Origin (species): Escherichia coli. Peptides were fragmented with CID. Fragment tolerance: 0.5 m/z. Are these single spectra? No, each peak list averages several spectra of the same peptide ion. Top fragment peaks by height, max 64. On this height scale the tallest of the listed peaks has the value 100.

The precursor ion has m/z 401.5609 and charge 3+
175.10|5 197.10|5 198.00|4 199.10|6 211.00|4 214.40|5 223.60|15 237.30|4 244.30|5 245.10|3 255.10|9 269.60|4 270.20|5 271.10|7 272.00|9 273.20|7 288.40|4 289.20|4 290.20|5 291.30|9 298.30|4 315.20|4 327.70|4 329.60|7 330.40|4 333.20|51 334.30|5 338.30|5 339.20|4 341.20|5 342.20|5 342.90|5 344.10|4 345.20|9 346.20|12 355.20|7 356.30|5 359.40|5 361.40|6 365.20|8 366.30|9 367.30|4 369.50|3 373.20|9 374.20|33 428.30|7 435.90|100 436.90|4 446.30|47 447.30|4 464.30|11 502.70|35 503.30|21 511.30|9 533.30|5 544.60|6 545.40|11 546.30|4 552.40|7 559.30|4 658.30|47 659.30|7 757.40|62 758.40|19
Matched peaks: 175.10 -> y1; 223.60 -> y4^2; 315.20 -> y3-H2O; 333.20 -> y3; 428.30 -> y4-H2O; 435.90 -> b7^2; 446.30 -> y4; 447.30 -> y4+i; 464.30 -> b8^2; 511.30 -> b4; 533.30 -> y9^2; 545.40 -> y5; 546.30 -> y5+i; 658.30 -> b5; 659.30 -> b5+i; 757.40 -> b6; 758.40 -> b6+i
Possible identities:
1. HPYLFVIGTR (confidence 0.99)
Molecular formula: C58H87N15O13; Explained intensity: 55%; From protein: Inner membrane protein YohD (yohD, P33366)